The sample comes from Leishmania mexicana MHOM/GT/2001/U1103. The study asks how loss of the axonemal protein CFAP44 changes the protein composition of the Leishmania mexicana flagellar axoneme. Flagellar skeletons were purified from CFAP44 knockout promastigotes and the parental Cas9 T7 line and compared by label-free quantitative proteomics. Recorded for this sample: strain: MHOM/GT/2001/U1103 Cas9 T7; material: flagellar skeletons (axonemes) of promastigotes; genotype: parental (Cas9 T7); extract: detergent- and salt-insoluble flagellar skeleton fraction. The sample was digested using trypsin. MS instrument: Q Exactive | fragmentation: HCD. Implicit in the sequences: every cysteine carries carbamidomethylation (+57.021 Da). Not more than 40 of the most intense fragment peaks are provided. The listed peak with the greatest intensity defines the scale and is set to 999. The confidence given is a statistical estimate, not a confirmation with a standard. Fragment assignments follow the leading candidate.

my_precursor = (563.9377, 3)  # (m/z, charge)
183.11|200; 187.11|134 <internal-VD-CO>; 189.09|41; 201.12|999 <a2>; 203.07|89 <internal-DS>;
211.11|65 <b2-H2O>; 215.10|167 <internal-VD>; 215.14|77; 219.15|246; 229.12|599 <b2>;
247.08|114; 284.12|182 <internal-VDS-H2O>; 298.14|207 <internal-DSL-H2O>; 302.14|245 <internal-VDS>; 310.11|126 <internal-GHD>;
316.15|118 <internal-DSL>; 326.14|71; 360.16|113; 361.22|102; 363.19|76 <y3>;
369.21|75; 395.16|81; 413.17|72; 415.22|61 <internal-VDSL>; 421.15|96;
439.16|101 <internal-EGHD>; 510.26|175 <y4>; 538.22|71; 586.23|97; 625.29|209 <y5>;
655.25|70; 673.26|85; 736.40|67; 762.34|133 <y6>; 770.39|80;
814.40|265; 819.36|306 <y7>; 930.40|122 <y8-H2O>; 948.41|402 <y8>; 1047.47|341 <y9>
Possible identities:
#1 VEVDSLVEGHDFSEK - almost certain
Formula: C73H112N18O28 | Monoisotopic mass: 1688.7893 Da | Error: +1.1 ppm | Order not fixed by the main ion series: V1-E2, V3-L6, S13-K15